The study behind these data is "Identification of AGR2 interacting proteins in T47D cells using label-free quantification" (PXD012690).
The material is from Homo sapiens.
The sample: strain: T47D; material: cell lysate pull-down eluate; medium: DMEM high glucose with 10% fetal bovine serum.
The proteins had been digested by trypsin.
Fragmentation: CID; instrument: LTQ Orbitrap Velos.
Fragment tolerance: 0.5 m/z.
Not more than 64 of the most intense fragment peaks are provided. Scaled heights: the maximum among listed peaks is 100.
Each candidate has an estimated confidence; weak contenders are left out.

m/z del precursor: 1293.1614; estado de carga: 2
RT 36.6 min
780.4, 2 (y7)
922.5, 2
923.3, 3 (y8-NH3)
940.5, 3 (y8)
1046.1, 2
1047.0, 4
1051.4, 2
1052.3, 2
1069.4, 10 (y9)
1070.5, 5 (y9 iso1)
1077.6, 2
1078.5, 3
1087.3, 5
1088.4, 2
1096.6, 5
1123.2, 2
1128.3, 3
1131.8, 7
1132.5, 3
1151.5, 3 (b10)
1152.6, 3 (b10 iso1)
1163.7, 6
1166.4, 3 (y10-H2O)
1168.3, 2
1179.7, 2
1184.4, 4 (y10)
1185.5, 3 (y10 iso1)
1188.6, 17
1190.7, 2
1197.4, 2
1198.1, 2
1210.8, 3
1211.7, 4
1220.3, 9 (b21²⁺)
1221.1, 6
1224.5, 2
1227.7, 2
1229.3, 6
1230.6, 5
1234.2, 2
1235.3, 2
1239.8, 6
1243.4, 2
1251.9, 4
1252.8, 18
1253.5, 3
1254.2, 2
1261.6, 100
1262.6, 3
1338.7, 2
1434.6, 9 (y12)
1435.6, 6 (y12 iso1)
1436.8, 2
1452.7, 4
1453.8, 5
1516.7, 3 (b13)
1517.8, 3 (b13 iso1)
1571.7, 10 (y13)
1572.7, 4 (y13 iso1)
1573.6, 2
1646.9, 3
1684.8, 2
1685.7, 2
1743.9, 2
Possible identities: {"TSNKPLM[+15.9949]IIHHLDEC[+57.0215]PHSQALK": "99%"}
Calculated mass: 2584.2890 Da; Precursor mass error: +7.4 ppm; Matched intensity: 23%; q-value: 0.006; Precursor neutral mass: 2584.308 Da; Order taken from the database: T1-I9, H11-L12, P16-L21